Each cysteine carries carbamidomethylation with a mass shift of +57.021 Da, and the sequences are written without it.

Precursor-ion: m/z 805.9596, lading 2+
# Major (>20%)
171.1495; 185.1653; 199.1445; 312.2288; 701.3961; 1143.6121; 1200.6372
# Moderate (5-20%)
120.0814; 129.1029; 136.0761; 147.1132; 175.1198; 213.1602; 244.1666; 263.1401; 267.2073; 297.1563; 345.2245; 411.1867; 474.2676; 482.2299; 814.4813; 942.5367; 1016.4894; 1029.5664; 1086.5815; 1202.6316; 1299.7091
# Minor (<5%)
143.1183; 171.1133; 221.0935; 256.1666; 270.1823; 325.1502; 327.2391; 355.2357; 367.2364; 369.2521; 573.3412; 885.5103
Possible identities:
- VVIVGGGSGALGAVEGLR | 90%
Mods: none; Molecular formula: C70H123N21O22; Precursor error: -6.5 ppm; Intensity explained: 79%; From protein: Rieske domain-containing protein (SMACR_09295, A0A8S9A1D5); Order not shown by the fragments: G12-A13, G16-L17
Explained peaks: 175.12 y(1) | 345.22 y(3) | 474.27 y(4) | 573.34 y(5) | 701.40 y(7) | 814.48 y(8) | 885.51 y(9) | 942.54 y(10) | 1029.57 y(11) | 1086.58 y(12) | 1143.61 y(13) | 1200.64 y(14) | 1299.71 y(15) | 199.14 b(2) | 312.23 b(3) | 171.15 a(2) | 143.12 internal LG-CO | 171.11 internal LG | 185.17 internal VI-CO | 213.16 internal VI | 270.18 internal IVG | 369.25 internal VIVG

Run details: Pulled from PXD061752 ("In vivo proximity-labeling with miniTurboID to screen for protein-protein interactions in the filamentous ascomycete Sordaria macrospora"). Taxonomy: Sordaria macrospora. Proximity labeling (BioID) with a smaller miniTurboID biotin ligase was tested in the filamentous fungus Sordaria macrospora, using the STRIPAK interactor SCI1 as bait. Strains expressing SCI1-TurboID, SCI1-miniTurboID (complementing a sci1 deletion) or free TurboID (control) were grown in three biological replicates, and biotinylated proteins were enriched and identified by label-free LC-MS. Recorded for this sample: material: mycelium, biotin affinity-enriched proteins; medium: Biomalt maize medium. Digested with trypsin. What were the spectra measured on? Q Exactive HF. Processing: isotope clusters collapsed and converted to charge 1; other peaks left as measured.